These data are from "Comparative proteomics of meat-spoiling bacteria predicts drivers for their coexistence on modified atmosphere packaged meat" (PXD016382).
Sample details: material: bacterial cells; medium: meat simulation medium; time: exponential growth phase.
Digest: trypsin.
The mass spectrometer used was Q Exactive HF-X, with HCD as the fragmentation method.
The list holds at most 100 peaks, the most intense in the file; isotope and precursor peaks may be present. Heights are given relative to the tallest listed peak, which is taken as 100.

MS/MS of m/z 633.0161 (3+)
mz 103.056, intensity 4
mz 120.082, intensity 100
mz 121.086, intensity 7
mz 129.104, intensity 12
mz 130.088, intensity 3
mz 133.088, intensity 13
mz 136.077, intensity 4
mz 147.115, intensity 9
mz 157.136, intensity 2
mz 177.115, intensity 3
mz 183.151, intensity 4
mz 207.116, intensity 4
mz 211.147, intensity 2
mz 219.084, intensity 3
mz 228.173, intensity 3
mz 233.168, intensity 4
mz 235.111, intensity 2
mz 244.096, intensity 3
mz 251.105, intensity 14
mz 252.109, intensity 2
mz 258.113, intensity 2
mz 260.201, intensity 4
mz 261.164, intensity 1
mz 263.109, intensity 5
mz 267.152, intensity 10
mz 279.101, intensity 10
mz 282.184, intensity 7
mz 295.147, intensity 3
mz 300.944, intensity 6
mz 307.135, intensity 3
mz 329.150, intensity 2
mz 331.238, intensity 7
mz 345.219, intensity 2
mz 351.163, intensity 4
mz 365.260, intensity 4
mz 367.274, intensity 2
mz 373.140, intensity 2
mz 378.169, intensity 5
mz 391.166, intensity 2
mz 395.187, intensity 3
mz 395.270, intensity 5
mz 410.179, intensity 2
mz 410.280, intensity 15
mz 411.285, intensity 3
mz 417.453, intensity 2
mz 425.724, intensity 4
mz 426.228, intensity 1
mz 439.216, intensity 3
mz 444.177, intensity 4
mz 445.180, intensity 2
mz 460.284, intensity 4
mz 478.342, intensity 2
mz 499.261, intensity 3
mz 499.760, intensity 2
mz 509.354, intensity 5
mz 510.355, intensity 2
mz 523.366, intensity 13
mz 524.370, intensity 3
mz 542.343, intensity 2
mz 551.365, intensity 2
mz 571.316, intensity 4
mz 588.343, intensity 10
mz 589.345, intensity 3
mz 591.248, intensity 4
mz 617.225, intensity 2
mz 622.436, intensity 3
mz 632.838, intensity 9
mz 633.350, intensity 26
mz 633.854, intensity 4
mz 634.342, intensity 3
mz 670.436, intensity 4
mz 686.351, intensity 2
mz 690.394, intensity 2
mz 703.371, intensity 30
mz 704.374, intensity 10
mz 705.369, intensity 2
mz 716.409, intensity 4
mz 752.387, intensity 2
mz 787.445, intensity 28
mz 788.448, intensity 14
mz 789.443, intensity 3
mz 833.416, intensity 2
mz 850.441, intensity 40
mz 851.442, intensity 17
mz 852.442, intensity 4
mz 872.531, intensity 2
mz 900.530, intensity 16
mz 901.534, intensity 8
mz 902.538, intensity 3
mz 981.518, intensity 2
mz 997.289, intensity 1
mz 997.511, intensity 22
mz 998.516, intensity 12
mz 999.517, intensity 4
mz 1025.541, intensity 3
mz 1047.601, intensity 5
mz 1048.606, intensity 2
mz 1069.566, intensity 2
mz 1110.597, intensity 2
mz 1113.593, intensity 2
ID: DYVKPIAIFFDQEALK, 99%
PTMs: none; Elemental formula: C91H137N19O25; Theoretical neutral mass: 1896.0033 Da; Mass error: +12.2 ppm; Matched intensity: 76%; Bonds covered: 12 of 15; Protein's organism: Leuconostoc gelidum; Observed mass: 1896.026 Da; Residues whose order the peaks leave open: D1-Y2, K4-I6
Peak identities:
| m/z | ion |
|---|---|
| 147.12 | y1 |
| 260.20 | y2 |
| 331.24 | y3 |
| 460.28 | y4 |
| 588.34 | y5 |
| 703.37 | y6 |
| 850.44 | y7 |
| 425.72 | y7++ |
| 997.51 | y8 |
| 499.26 | y8++ |
| 1110.60 | y9 |
| 279.10 | b2 |
| 378.17 | b3 |
| 716.41 | b6 |
| 787.45 | b7 |
| 900.53 | b8 |
| 1047.60 | b9 |
| 129.10 | y1-H2O |
| 130.09 | y1-NH3 |
| 571.32 | y5-NH3 |
| 686.35 | y6-NH3 |
| 833.42 | y7-NH3 |
| 251.11 | a2 |
| 872.53 | a8 |
| 183.15 | internal PI-CO |
| 211.15 | internal PI |
| 228.17 | internal VK |
| 233.17 | internal IF-CO |
| 244.10 | internal DQ |
| 258.11 | internal QE |
| 261.16 | internal IF |
| 267.15 | internal FF-CO |
| 282.18 | internal PIA |
| 295.15 | internal FF |
| 329.15 | internal QEA |
| 373.14 | internal DQE |
| 391.17 | internal FDQ |
| 395.27 | internal PIAI |
| 410.18 | internal FFD |
| 410.28 | internal KPIA |
| 444.18 | internal DQEA |
| 542.34 | internal PIAIF |
| 120.08 | immonium F |
| 136.08 | immonium Y |
| 121.09 | immonium F isotope |
| 252.11 | a2 isotope |
| 411.29 | internal KPIA isotope |
| 426.23 | y7++ isotope |
| 445.18 | internal DQEA isotope |
| 499.76 | y8++ isotope |
| 589.35 | y5 isotope |
| 704.37 | y6 isotope |
| 788.45 | b7 isotope |
| 851.44 | y7 isotope |
| 852.44 | y7 2nd isotope |
| 901.53 | b8 isotope |
| 902.54 | b8 2nd isotope |
| 998.52 | y8 isotope |
| 999.52 | y8 2nd isotope |
| 1048.61 | b9 isotope |